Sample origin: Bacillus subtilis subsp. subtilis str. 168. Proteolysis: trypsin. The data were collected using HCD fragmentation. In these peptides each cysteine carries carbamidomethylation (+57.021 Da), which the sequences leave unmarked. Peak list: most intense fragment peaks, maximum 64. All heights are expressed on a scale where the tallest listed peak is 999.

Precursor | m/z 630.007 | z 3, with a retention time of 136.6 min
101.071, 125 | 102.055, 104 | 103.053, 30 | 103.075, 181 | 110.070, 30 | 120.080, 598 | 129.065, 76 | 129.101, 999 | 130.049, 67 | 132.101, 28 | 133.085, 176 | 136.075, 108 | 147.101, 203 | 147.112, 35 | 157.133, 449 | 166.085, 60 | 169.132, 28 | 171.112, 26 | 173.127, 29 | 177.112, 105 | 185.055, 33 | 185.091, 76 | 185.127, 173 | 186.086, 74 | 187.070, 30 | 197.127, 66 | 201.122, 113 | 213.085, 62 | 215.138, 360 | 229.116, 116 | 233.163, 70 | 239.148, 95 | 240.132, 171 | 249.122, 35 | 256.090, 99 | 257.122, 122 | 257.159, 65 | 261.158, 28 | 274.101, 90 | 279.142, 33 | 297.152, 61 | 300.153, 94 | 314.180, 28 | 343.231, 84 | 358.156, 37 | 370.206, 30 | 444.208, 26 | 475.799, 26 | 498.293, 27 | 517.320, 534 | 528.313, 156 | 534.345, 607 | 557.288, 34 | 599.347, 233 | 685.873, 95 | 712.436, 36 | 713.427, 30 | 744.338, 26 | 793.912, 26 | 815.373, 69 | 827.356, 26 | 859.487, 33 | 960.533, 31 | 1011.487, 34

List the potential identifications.
AIDSAVEELTFIAGQKPV
Conf.: confident, 99%

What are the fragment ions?
101.07 [immonium Q], 102.06 [immonium E], 120.08 [immonium F], 157.13 [a2], 185.13 [b2], 197.13 [y2-H2O], 215.14 [y2], 256.09 [int DSA-H2O], 257.12 [int AGQ], 274.10 [int DSA], 300.15 [b3], 314.18 [int GQK], 343.23 [y3], 358.16 [int VEE], 370.21 [int IAGQ], 528.31 [y5], 557.29 [b6], 599.35 [y6], 712.44 [y7], 815.37 [b8], 859.49 [y8], 960.53 [y9], 1011.49 [b10-H2O]

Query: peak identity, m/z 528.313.
It is y5 at m/z 528.313: the last 5 residues (GQKPV), charge 1+.